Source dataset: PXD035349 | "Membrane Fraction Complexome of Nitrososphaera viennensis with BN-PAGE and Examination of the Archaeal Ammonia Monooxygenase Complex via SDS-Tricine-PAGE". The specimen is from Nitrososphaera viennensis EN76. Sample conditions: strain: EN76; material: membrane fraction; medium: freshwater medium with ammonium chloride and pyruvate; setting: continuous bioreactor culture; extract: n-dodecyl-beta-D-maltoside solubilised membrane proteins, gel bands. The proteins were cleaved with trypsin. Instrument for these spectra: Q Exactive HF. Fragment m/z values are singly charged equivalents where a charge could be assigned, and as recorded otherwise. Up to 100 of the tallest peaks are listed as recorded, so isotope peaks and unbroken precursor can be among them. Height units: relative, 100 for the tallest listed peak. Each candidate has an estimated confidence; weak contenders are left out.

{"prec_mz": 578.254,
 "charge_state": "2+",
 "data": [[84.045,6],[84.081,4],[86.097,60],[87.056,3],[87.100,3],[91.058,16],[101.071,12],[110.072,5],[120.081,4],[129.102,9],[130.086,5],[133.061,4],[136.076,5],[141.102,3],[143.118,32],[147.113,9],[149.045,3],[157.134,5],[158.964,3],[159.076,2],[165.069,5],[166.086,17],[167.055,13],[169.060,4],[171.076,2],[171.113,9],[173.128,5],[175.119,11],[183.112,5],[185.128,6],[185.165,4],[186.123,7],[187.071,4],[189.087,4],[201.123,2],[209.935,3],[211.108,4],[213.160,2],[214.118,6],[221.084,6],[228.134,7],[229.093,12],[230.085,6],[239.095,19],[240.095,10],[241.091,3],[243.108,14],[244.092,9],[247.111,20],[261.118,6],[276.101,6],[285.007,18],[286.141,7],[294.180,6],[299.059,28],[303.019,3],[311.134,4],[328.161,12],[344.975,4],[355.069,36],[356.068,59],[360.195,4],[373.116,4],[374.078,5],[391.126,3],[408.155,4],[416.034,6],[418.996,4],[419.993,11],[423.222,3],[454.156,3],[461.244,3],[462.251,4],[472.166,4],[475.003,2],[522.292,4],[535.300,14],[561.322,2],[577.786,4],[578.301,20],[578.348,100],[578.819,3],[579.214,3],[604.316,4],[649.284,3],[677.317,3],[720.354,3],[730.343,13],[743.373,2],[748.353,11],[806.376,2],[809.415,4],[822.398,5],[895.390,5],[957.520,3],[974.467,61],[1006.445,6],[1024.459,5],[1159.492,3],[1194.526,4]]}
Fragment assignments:
- 84.05: imm. E-H2O
- 84.08: imm. K-NH3
- 101.07: imm. Q
- 120.08: imm. F
- 129.10: y1-H2O
- 130.09: y1-NH3
- 147.11: y1
- 294.18: y2
- 373.12: b4-H2O
- 391.13: b4
- 423.22: y3
- 522.29: y4
- 748.35: y6-NH3
- 822.40: y7
- 1006.45: y9-H2O
- 1024.46: y9
Match: MSDGDQVEFK (90%)
Modified residues: none | Formula: C48H74N12O19S | Calculated mass: 1154.4914 Da | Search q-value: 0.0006 | Organism: Nitrososphaera viennensis | Precursor neutral mass: 1154.493 Da | Order not shown by the fragments: S2-D3, D5-Q6